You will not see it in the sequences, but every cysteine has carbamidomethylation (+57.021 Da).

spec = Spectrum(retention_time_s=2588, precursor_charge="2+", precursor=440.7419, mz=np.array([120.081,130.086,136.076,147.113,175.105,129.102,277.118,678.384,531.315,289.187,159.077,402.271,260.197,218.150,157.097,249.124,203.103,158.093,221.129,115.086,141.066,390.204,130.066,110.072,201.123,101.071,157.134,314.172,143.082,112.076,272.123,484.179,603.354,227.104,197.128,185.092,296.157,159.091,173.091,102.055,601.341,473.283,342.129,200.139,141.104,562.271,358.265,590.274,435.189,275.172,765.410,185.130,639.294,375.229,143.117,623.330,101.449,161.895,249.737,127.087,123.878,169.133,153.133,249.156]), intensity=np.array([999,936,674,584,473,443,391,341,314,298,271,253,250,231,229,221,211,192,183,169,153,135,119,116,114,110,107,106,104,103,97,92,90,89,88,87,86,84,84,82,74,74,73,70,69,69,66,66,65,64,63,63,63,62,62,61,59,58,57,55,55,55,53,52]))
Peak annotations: 147.113 (y1 +K), 218.150 (y2 +A), 289.187 (y3 +A), 402.271 (y4 +I), 531.315 (y5 +E), 678.384 (y6 +F), 203.103 (b2 +TT), 129.102 (y1-H2O), 130.086 (y1-NH3), 200.139 (y2-H2O), 201.123 (y2-NH3), 185.092 (b2-H2O), 115.086 (int(AA-CO)), 143.082 (int(AA)), 157.134 (int(IA-CO)), 185.130 (int(IA)), 221.129 (int(TF-CO)), 249.124 (int(TF)), 277.118 (int(FE)), 314.172 (int(EIA)), 390.204 (int(FEI)), 102.055 (imm E), 120.081 (imm F)
Interpretation: TTFEIAAK (confidence 99%)
Molecular formula: C40H65N9O13; Calculated monoisotopic mass: 879.4702 Da; Share of listed intensity explained: 57%; Bonds covered: 6 of 7; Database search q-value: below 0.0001; From protein: Aspartate carbamoyltransferase catalytic subunit (pyrB, Q1LJR3); Measured neutral mass: 879.469 Da; Order not fixed by the main ion series: none

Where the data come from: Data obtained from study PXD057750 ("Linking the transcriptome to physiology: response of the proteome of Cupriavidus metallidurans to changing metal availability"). The sample was obtained from Cupriavidus metallidurans CH34. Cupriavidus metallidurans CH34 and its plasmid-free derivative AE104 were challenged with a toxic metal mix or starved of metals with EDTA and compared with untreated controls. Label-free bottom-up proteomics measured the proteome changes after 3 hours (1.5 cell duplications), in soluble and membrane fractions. Experimental condition: medium: Tris-buffered mineral salt medium with sodium gluconate. The protein sample was treated with trypsin for digestion. The measurements used Orbitrap Exploris 480 as the mass spectrometer and HCD for fragmentation.